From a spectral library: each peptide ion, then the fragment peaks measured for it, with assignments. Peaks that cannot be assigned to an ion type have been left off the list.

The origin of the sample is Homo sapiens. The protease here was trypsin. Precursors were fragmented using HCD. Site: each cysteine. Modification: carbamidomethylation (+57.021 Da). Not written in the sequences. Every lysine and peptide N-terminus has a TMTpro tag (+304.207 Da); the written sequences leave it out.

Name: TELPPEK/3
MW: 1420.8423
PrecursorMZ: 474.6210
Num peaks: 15
305.2148 53 intact tag
339.2119 35 y3++
387.7384 25 y4++
406.2640 17 b1
451.3210 84 y1
507.3120 13 a2
517.2965 7 b2-H2O
535.3059 100 b2
562.3524 12 y2-H2O
580.3630 32 y2
620.3960 13 a3
630.3784 6 b3-H2O
648.3914 51 b3
677.4174 49 y3
774.4732 5 y4
Estimated confidence: 98%

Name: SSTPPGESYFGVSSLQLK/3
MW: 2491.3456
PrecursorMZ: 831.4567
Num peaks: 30
120.0807 25 Imm-F
136.0754 53 Imm-Y
205.0969 4 FG internal
242.1496 5 LQ internal
305.2149 12 intact tag
353.1810 4 TPPG internal
381.1765 18 PPGE internal
392.2470 6 b1
451.3205 71 y1
468.2079 10 PPGES internal
479.2791 10 b2
552.3309 9 a3
562.3155 20 b3-H2O
564.4041 53 y2
580.3261 100 b3
674.4539 6 y3-H2O
675.4396 13 y3-NH3
692.4628 32 y3
805.5461 14 y4
892.5781 15 y5
960.4952 20 b7
979.6115 23 y6
1029.5161 26 b8-H2O
1047.5269 27 b8
1135.7007 7 y8
1182.5941 5 a9
1192.5775 5 b9-H2O
1210.5896 16 b9
1357.6577 5 b10
1414.6804 6 b11
Estimated confidence: 99%

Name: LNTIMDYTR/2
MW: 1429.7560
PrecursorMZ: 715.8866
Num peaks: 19
112.0870 10 Imm-R-NH3
136.0756 47 Imm-Y
158.0921 12 y1-NH3
175.1187 100 y1
259.1398 14 y2-NH3
305.2148 53 intact tag
390.3067 19 a1
418.2997 35 b1
422.2045 8 y3-NH3
439.2287 91 y3
532.3403 10 b2
554.2551 10 y4
633.3892 20 b3
746.4708 9 b4
798.3860 9 y6
992.5402 25 b6
996.4429 7 y8-NH3
1013.4731 12 y8
1256.6362 7 b8
Estimated confidence: 99%

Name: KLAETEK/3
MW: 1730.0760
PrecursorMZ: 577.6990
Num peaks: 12
305.2149 69 intact tag
369.2618 29 b1++
425.8037 38 b2++
451.3202 100 y1
461.3229 12 b3++
525.8441 23 b4++
580.3651 26 y2
640.8885 22 b6++
681.4097 40 y3
810.4543 30 y4
881.4884 40 y5
994.5792 50 y6
Estimated confidence: 99%

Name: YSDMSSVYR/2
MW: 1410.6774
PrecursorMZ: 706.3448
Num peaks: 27
112.0869 7 Imm-R-NH3
136.0754 26 Imm-Y
158.0922 14 y1-NH3
175.1186 54 y1
305.2159 11 intact tag
321.1555 26 y2-NH3
338.1818 11 y2
420.2243 4 y3-NH3
437.2503 6 y3
440.2852 6 a1
468.2791 9 b1
524.2803 6 y4
555.3097 4 b2
611.3121 6 y5
670.3365 40 b3
724.3383 6 y6-H2O
725.3292 3 y6-NH3
742.3528 100 y6
801.3788 7 b4
857.3830 9 y7
870.3979 6 b5-H2O
888.4105 9 b5
944.4141 15 y8
957.4343 18 b6-H2O
975.4410 22 b6
1056.5010 5 b7-H2O
1074.5127 5 b7
Estimated confidence: 99%